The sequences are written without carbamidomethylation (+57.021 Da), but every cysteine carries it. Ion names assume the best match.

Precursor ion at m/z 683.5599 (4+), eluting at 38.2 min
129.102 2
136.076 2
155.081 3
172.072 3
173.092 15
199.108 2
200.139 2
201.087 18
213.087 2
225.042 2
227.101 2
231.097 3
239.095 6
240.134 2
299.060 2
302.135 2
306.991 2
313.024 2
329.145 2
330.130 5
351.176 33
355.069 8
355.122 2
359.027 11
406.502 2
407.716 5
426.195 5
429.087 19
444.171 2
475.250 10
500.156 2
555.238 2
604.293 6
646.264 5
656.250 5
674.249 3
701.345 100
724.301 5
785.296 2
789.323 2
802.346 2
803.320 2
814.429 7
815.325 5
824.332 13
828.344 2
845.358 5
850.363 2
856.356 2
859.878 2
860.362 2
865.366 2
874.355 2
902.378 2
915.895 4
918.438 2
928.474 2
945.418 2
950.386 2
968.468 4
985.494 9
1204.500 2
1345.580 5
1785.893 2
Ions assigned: 475.250 [y4], 604.293 [y5], 701.345 [y6], 351.176 [y6^2+], 814.429 [y7], 407.716 [y7^2+], 928.474 [y8], 985.494 [y9], 201.087 [b2], 330.130 [b3], 444.171 [b5], 824.332 [b16^2+], 902.378 [b18^2+], 129.102 [y1-H2O], 968.468 [y9-NH3], 656.250 [b7-H2O], 785.296 [b8-H2O], 815.325 [b16-H2O^2+], 950.386 [b19-H2O^2+], 173.092 [a2], 302.135 [a3], 172.072 [int. GN], 199.108 [int. PE-CO], 213.087 [int. ET-H2O], 227.101 [int. PE], 231.097 [int. ET], 329.145 [int. EAQ], 426.195 [int. PEAQ], 555.238 [int. PEAQE]
Sequence: AEEGGETEAQKEGSEDVGNLPEAQEK - high, 90%
Molecular formula: C110H175N31O50 | Explained intensity: 69% | Cleavages seen: 10 of 25 | From protein: SH3 domain-binding glutamic acid-rich protein (SH3BGR, P55822) | Position in protein: 172-197 | Order not fixed by the main ion series: A1-E2, E6-D16, A23-K26

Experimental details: The sample material stems from Homo sapiens. Digest: trypsin. Fragmentation method: HCD.